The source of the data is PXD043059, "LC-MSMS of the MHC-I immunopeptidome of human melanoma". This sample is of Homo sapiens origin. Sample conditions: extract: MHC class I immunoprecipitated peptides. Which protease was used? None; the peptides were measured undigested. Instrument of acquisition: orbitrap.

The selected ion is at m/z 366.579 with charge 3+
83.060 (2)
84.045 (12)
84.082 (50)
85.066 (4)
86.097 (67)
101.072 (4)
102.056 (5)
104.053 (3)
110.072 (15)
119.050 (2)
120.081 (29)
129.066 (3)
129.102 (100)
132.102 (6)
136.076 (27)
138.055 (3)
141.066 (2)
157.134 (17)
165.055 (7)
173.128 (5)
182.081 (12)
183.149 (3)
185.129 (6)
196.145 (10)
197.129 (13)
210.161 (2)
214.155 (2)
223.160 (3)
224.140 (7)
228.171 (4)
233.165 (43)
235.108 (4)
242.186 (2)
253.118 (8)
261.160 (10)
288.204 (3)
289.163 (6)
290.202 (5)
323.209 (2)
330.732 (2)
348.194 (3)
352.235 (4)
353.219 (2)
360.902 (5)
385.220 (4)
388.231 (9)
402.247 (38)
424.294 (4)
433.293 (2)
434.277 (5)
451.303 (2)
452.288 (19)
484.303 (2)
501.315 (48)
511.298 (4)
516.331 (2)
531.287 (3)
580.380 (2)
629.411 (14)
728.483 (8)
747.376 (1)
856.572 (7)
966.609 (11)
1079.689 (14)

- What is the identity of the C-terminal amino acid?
  Leucine or isoleucine, symbol L/I.

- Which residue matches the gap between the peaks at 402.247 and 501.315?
  They sit 99.068 apart, and that matches valine (V) (residue mass 99.068).

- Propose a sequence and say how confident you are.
  QLKVKVNRL (confident, 99%)

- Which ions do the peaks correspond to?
  84.045: imm. Q-NH3
84.082: imm. K-NH3
86.097: imm. L/I
101.072: a1
132.102: y1
214.155: a2
224.140: b2-H2O
288.204: y2
290.202: b5-H2O++
352.235: b3-H2O
353.219: b3-NH3
360.902: precursor-NH3+++
385.220: y3-NH3
402.247: y3
451.303: b4-H2O
452.288: b4-NH3
501.315: y4
580.380: b5-NH3
629.411: y5
728.483: y6
856.572: y7

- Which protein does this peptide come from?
  p53 and DNA damage-regulated protein 1 (PDRG1, Q9NUG6), residues 94 to 102.

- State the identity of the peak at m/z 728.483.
  The ion y6 gives the peak at m/z 728.483; it corresponds to the last 6 residues (VKVNRL), charge 1+.

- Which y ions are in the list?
  y1, y2, y3, y4, y5, y6 and y7.